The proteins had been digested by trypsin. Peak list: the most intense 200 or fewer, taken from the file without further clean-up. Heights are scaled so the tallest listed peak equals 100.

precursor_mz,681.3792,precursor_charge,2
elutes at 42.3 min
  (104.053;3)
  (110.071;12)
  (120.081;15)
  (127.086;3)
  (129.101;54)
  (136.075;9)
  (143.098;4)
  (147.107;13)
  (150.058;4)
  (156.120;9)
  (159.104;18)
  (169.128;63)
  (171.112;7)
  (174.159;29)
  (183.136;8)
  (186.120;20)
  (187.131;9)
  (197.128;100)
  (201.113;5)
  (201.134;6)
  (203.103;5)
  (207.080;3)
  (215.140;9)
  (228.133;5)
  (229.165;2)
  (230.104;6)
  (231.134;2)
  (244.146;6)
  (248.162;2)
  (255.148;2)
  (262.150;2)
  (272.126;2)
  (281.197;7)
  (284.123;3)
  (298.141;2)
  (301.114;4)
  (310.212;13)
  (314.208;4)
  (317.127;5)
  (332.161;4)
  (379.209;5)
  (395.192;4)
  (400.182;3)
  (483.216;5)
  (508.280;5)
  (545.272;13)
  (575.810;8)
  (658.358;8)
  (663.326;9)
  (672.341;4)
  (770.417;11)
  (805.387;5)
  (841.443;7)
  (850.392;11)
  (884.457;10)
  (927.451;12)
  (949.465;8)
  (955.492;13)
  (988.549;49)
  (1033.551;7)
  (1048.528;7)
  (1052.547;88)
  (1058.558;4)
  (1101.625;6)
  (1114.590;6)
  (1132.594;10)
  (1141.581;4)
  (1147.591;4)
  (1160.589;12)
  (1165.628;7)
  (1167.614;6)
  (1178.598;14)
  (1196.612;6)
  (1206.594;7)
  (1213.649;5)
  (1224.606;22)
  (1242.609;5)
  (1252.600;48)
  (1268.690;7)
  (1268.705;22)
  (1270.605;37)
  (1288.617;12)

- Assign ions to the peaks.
  y_2 248.162
y_3 395.192
y_4 508.280
y_7 884.457
y_8 955.492
y_9 1052.547
y_10 1165.628
b_2 197.128
b_3 310.212
b_10 1114.590
y_1-H2O 129.101
y_2-NH3 231.134
y_9-CH4SO 988.549
y_10-CH4SO 1101.625
internal PAY 332.161
internal PAYNV 545.272
internal PAYNVL 658.358
Imm-M 104.053
Imm-Y 136.075

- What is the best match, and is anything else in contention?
  PVIPAYNVLM[+15.9949]TK, almost certain